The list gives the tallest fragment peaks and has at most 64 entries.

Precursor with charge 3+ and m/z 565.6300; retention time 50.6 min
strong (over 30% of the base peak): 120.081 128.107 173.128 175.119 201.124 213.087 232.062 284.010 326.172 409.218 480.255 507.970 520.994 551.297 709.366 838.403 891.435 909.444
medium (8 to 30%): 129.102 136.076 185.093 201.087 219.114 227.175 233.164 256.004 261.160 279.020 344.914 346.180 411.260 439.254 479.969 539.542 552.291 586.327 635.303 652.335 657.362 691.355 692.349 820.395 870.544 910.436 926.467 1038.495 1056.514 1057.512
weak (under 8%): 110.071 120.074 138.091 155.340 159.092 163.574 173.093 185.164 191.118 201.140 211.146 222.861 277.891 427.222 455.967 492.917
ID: VTPDLLFAEGTAAYAR
Certainty: very high
Alternative assignments: none
Modifications: none
Monoisotopic mass: 1693.8675 Da
Precursor mass error: +0.4 ppm
Share of listed intensity explained: 72%
Bond coverage: 10 of 15
Organism: Homo sapiens
Residues the ladder does not order: V1-T2, P3-L6, Y14-A15
Annotation: 175.119 (y1); 409.218 (y3); 480.255 (y4); 551.297 (y5); 652.335 (y6); 709.366 (y7); 838.403 (y8); 909.444 (y9); 1056.514 (y10); 201.124 (b2); 635.303 (y6-NH3); 691.355 (y7-H2O); 692.349 (y7-NH3); 346.180 (y7-H2O(2+)); 820.395 (y8-H2O); 891.435 (y9-H2O); 1038.495 (y10-H2O); 173.128 (a2); 173.093 (int TA); 185.093 (int PD-CO); 191.118 (int FA-CO); 201.087 (int AE); 213.087 (int PD); 219.114 (int FA); 227.175 (int LL); 233.164 (int LF-CO); 261.160 (int LF); 326.172 (int PDL); 427.222 (int TPDL); 439.254 (int PDLL); 586.327 (int PDLLF); 657.362 (int PDLLFA); 120.081 (imm F); 136.076 (imm Y); 1057.512 (y10 13C)

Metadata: In terms of species, the sample is from Homo sapiens. The fragments were produced by HCD.